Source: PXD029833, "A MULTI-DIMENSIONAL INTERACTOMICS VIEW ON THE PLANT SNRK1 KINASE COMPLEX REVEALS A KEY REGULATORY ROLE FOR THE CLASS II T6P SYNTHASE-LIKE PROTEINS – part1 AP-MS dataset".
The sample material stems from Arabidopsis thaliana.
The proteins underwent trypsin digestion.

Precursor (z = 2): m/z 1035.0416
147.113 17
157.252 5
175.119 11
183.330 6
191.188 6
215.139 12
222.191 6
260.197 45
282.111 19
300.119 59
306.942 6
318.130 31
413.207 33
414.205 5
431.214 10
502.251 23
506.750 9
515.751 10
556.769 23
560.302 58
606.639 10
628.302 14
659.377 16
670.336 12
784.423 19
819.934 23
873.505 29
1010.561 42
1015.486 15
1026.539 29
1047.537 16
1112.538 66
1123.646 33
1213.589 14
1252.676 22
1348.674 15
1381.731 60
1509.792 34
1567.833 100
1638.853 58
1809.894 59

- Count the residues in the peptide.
  A total of 20 residues.

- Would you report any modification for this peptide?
  No modification to report.

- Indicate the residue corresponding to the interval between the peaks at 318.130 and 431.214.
  The spacing of 113.084 matches leucine or isoleucine (L/I), whose residue mass is 113.084.

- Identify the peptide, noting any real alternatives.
  DTTLASVEELHTLVGGADIK [99%]

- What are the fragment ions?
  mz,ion
147.113,y1+
215.139,int(TL)
260.197,y2+
300.119,b3-H2O+
318.130,b3+
413.207,b4-H2O+
431.214,b4+
502.251,b5+
560.302,y6+
659.377,y7+
670.336,b7-H2O+
784.423,y15++
819.934,y16++
873.505,y9+
1010.561,y10+
1026.539,precursor-NH3++
1123.646,y11+
1252.676,y12+
1381.731,y13+
1509.792,b14+
1567.833,y15+
1638.853,y16+
1809.894,b18+

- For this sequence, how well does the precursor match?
  Compared with the calculated m/z (1035.0417), the error amounts to -0.1 ppm.